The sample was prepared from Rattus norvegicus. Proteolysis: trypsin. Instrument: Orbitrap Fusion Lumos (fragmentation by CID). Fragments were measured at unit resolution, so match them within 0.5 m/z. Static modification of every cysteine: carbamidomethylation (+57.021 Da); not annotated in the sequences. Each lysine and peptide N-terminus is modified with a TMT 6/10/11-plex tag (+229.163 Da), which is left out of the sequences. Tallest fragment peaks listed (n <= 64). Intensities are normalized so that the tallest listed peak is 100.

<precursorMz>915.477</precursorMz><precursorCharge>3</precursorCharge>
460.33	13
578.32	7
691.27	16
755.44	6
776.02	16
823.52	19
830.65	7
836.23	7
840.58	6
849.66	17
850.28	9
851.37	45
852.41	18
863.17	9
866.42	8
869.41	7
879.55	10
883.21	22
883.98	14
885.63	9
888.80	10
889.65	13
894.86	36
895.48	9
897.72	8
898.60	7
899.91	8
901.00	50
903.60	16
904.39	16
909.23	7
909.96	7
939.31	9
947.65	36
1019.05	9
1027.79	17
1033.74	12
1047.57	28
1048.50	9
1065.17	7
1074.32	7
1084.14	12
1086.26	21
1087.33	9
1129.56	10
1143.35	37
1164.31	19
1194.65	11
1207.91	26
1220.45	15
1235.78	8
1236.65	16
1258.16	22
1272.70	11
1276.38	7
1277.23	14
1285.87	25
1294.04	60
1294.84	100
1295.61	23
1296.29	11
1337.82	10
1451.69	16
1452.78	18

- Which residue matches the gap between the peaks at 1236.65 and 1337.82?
  The match is threonine (T): gap 101.17, residue mass 101.05.

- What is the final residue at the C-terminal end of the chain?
  That is arginine (R).

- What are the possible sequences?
  TSCLCPVFVNTGFTKNPSTR
Estimated confidence: near certain

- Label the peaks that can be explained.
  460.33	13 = y(4)
578.32	7 = b(3)
691.27	16 = b(4)
755.44	6 = ?
776.02	16 = y(12)(2+)
823.52	19 = ?
830.65	7 = ?
836.23	7 = ?
840.58	6 = y(13)-18(2+)
849.66	17 = y(13)(2+)
850.28	9 = ?
851.37	45 = b(5)
852.41	18 = b(5) isotope
863.17	9 = ?
866.42	8 = ?
869.41	7 = ?
879.55	10 = ?
883.21	22 = ?
883.98	14 = ?
885.63	9 = ?
888.80	10 = ?
889.65	13 = ?
894.86	36 = ?
895.48	9 = ?
897.72	8 = ?
898.60	7 = ?
899.91	8 = ?
901.00	50 = ?
903.60	16 = ?
904.39	16 = ?
909.23	7 = ?
909.96	7 = ?
939.31	9 = ?
947.65	36 = y(15)(2+)
1019.05	9 = ?
1027.79	17 = y(16)(2+)
1033.74	12 = ?
1047.57	28 = b(7)
1048.50	9 = b(7) isotope
1065.17	7 = ?
1074.32	7 = ?
1084.14	12 = y(17)(2+)
1086.26	21 = b(15)(2+)
1087.33	9 = ?
1129.56	10 = ?
1143.35	37 = b(16)(2+)
1164.31	19 = y(18)(2+)
1194.65	11 = b(8)
1207.91	26 = y(19)(2+)
1220.45	15 = ?
1235.78	8 = ?
1236.65	16 = y(9)
1258.16	22 = ?
1272.70	11 = ?
1276.38	7 = ?
1277.23	14 = ?
1285.87	25 = b(19)(2+)
1294.04	60 = ?
1294.84	100 = ?
1295.61	23 = ?
1296.29	11 = ?
1337.82	10 = y(10)
1451.69	16 = y(11)
1452.78	18 = ?

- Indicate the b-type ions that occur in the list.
  b3, b4, b5, b7, b8, b15, b16 and b19.